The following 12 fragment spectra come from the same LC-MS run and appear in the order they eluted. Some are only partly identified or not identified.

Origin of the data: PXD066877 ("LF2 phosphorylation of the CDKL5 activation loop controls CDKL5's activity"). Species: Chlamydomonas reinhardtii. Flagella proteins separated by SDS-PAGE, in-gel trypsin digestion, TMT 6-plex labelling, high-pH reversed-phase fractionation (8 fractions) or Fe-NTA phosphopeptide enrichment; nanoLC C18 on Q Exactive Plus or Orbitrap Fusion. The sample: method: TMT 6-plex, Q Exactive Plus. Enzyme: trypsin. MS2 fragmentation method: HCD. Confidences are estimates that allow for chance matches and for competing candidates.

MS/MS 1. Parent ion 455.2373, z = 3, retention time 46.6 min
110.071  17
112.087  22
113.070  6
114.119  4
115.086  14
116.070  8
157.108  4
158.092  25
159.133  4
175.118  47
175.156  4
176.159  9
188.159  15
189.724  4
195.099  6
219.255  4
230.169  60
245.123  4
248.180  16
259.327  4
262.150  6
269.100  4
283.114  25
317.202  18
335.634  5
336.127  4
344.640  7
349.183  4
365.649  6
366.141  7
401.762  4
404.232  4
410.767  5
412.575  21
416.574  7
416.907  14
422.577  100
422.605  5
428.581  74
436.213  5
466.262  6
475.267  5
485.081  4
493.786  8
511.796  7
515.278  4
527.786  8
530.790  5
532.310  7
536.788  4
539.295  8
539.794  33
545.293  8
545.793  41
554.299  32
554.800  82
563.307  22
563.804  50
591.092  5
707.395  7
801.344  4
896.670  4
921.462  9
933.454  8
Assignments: 175.12 is y1 +R; 262.15 is y2 +S; 349.18 is y3 +S; 436.21 is y4 +S; 317.20 is b1 +(+229.16)-S; 404.23 is b2 +S; 157.11 is y1-H2O; 158.09 is y1-NH3; 245.12 is y2-NH3; 475.27 is y7-H3PO4^2; 422.58 is parent-H3PO4^3; 112.09 is immonium R-NH3; 230.17 is intact tag
Best candidate: (+229.16)-SSS(+79.97)K(+229.16)SSSR, 0.80 or (+229.16)-SS(+79.97)SK(+229.16)SSSR, 0.05
Localization is not certain.

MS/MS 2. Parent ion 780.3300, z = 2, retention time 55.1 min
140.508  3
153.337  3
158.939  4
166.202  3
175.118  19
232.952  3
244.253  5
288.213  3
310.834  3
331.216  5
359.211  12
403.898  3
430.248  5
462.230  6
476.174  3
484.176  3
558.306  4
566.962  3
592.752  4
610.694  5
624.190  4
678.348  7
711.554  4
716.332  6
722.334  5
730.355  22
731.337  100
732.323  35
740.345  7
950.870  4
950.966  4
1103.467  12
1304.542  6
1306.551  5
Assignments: none
Best candidate: unknown

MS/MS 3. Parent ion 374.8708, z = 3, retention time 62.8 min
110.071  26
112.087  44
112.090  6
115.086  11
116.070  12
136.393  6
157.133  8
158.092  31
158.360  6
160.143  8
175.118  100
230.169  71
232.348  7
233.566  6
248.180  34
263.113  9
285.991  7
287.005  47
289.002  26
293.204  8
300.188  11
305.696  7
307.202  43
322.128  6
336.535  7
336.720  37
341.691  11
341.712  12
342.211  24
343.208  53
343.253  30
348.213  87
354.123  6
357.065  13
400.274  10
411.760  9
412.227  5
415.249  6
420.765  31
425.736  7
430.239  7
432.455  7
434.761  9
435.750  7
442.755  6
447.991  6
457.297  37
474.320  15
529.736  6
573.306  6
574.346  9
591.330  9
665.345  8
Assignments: 175.12 is y1 +R; 343.21 is y3 +PA; 343.25 is b1 +(+229.16)-I; 400.27 is b2 +G; 457.30 is b3 +G; 307.20 is b4^2 +R; 158.09 is y1-NH3; 412.23 is y4-H3PO4; 341.69 is y7-H3PO4^2; 341.71 is b5-H3PO4^2; 342.21 is parent-H3PO4^3; 112.09 is immonium R-NH3; 230.17 is intact tag
Best candidate: (+229.16)-IGGRS(+79.97)PAR, 0.80

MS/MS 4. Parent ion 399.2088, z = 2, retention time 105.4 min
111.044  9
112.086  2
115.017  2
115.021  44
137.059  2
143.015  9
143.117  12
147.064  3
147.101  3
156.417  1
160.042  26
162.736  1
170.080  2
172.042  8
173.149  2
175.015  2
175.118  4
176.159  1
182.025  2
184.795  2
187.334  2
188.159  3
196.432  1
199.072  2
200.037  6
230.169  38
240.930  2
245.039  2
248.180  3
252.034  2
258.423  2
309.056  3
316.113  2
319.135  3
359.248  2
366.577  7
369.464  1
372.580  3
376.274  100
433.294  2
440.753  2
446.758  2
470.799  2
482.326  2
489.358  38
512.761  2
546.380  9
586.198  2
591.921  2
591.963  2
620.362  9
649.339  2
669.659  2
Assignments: none
Best candidate: none found

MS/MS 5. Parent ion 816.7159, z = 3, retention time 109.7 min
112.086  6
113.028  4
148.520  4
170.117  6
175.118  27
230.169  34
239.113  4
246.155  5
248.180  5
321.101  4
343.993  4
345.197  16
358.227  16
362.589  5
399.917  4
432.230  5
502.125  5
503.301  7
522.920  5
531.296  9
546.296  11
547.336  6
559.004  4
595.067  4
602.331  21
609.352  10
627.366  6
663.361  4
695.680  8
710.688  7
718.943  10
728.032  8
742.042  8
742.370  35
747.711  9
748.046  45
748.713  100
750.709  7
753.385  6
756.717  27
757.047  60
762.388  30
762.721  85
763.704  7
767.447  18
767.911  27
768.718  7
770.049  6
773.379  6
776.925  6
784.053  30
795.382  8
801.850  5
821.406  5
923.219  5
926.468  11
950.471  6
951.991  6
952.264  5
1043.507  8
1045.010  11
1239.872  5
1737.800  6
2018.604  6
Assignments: none
Best candidate: no peptide assigned

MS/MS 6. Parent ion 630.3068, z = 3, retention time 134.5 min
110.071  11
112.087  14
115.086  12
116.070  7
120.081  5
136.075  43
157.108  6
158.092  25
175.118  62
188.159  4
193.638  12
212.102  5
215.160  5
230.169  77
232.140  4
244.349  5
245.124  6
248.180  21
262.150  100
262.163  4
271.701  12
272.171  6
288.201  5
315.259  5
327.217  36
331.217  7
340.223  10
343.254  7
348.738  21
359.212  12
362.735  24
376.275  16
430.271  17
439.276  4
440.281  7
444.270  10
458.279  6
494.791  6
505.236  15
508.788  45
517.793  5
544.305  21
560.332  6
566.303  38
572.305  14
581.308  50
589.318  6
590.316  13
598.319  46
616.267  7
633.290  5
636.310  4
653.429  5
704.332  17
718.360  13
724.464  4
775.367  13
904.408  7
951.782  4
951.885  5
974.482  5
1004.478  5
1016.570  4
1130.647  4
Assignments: 175.12 is y1 +R; 262.15 is y2 +S; 505.24 is y5 +GAD; 633.29 is y6 +Q; 704.33 is y7 +A; 775.37 is y8 +A; 904.41 is y9 +E; 193.64 is b1^2 +(+229.16)-R; 157.11 is y1-H2O; 158.09 is y1-NH3; 245.12 is y2-NH3; 616.27 is y6-NH3; 440.28 is b2-NH3; 653.43 is b4-H3PO4; 327.22 is b4-H3PO4^2; 724.46 is b5-H3PO4; 362.74 is b5-H3PO4^2; 444.27 is b6-H3PO4^2; 1016.57 is b7-H3PO4; 508.79 is b7-H3PO4^2; 544.31 is b8-H3PO4^2; 112.09 is immonium R-NH3; 136.08 is immonium Y; 230.17 is intact tag
Best candidate: (+229.16)-RALT(+79.97)AYEAAQGADSR, 0.99
Chemical formula: C73[13C]4H127N23[15N]O29P
Calculated monoisotopic mass: 1887.9043 Da
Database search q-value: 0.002
Order not shown by the fragments: A2-Y6, G11-D13

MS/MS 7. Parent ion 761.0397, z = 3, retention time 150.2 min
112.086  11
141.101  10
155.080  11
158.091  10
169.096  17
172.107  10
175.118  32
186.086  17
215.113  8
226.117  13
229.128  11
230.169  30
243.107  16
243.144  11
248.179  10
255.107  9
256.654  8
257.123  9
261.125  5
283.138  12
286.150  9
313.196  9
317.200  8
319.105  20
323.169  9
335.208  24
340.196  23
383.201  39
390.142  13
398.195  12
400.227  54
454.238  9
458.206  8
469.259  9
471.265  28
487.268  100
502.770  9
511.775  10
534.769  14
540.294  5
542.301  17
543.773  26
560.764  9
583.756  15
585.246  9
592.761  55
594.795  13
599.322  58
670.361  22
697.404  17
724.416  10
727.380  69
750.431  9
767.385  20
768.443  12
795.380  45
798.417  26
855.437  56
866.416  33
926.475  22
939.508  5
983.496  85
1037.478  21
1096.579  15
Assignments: none
Best candidate: unidentified

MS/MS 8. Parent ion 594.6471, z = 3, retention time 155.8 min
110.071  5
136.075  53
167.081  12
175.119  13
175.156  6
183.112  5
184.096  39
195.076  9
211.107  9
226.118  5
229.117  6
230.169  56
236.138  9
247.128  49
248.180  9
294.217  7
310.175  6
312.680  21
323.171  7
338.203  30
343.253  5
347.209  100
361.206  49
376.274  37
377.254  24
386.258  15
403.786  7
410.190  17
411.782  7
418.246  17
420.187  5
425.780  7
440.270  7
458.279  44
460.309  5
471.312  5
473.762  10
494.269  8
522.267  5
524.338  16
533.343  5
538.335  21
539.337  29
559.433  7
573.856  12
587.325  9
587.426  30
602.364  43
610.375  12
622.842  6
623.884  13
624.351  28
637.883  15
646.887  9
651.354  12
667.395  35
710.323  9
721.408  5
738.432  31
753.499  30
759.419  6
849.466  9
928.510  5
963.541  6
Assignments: none
Best candidate: not identified

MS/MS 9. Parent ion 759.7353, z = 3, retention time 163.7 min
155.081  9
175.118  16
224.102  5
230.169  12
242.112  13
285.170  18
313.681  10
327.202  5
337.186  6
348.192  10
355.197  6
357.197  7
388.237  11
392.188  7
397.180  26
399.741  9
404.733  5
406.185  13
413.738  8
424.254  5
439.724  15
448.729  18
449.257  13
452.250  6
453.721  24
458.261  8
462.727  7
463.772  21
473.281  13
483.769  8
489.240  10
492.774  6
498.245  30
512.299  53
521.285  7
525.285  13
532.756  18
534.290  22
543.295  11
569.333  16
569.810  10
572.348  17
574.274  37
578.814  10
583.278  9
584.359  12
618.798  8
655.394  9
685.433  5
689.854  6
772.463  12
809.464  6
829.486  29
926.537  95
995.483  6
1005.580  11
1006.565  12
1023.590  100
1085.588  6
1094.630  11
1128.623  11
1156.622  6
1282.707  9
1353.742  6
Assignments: none
Best candidate: no confident match

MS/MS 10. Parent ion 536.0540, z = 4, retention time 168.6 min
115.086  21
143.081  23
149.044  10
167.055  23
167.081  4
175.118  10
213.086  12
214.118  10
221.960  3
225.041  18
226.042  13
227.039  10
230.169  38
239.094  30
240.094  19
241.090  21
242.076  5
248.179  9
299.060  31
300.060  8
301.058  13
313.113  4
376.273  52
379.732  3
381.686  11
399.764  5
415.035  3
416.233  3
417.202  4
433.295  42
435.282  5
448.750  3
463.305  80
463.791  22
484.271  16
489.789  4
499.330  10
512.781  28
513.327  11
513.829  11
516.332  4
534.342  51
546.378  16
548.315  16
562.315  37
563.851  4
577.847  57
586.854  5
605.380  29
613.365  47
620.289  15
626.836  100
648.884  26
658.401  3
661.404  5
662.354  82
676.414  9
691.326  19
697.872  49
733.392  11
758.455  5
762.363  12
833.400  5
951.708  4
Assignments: none
Best candidate: none found

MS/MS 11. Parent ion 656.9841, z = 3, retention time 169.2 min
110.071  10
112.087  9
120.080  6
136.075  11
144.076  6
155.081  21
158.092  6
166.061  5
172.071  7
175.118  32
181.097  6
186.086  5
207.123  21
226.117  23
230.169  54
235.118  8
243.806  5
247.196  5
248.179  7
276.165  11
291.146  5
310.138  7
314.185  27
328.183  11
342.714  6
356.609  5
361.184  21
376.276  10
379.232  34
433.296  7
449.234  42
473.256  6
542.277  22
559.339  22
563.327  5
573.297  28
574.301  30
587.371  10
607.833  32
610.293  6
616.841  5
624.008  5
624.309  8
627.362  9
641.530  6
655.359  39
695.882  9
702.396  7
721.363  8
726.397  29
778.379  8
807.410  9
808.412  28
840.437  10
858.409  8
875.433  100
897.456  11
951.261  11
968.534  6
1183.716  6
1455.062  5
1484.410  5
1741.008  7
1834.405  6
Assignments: 175.12 is y1 +R; 624.31 is y6; 721.36 is y7 +P; 361.18 is y7^2; 778.38 is y8 +G; 875.43 is y9 +P; 573.30 is y12^2 +NGV; 473.26 is b3 +(+229.16)-DAG; 158.09 is y1-NH3; 858.41 is y9-NH3; 542.28 is b4-H3PO4; 655.36 is b5-H3PO4; 726.40 is b6-H3PO4; 840.44 is b7-H3PO4; 897.46 is b8-H3PO4; 226.12 is int. PGA; 112.09 is immonium R-NH3; 136.08 is immonium Y; 230.17 is intact tag
Best candidate: (+229.16)-DAGS(+79.97)LANGVPGPGAYSAR, 0.99
Chemical formula: C78[13C]4H131N23[15N]O30P
Calculated monoisotopic mass: 1967.9305 Da
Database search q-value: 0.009
Order not shown by the fragments: D1-G3, S4-A6, N7-V9, G13-A17

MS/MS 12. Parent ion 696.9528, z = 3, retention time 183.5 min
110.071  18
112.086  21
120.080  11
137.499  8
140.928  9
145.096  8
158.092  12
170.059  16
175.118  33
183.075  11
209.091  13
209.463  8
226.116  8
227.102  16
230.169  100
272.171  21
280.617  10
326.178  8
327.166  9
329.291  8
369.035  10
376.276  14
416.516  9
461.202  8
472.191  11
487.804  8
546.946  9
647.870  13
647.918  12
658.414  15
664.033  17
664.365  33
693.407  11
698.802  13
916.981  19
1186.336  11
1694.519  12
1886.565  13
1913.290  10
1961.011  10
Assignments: none
Best candidate: unknown